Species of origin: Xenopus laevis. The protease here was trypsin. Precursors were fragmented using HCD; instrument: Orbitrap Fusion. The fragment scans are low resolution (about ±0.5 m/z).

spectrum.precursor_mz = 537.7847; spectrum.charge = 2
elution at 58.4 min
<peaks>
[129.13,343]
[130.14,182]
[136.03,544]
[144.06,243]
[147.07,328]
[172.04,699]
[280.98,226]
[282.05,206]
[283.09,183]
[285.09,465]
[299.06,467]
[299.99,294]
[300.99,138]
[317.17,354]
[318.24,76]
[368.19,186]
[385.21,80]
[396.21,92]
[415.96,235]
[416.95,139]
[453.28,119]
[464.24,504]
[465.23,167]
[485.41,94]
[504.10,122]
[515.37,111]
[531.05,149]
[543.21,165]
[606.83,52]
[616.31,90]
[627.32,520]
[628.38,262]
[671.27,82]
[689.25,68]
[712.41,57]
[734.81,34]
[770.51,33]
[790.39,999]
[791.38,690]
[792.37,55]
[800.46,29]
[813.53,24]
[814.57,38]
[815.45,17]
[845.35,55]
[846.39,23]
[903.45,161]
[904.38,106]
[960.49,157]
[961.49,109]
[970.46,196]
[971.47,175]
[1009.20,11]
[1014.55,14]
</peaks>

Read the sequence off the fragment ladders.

The precursor has m/z 537.7847 and charge 2+, which gives a neutral mass of 1073.555 Da.

y ions, from the C-terminus, starting at water plus a proton (19.018):
y1 147.07: +128.05 = K/Q
y3 317.17: +170.10 = a gap consistent with A + V, or G + L/I
y4 464.24: +147.07 = F
y5 627.32: +163.08 = Y
y6 790.39: +163.07 = Y
y7 903.45: +113.06 = L/I
y8 960.49: +57.04 = G
Gap between the last y ion and the whole peptide (MH+): 114.07 = N

From the N-terminus, the b series, with one proton (1.007) as its origin:
b2 172.04: +171.03 = a gap consistent with G + N
b3 285.09: +113.05 = L/I

So far the sequence reads NGLYYF<170.10>(K/Q), with masses in place of the unread parts. Leu and Ile weigh the same, so both are written L.

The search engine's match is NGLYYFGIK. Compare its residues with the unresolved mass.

The gap of 170.10 is GI, calculated 170.106.
Peptide mass: 1073.555 Da (calculated).

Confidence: confident, 99%
Fragment annotation:
  147.07 y1
  317.17 y3
  464.24 y4
  627.32 y5
  790.39 y6
  396.21 y6²⁺
  903.45 y7
  960.49 y8
  172.04 b2
  285.09 b3
  129.13 y1-H2O
  144.06 a2
  136.03 imm. Y
  465.23 y4+i
  628.38 y5+i
  904.38 y7+i
  961.49 y8+i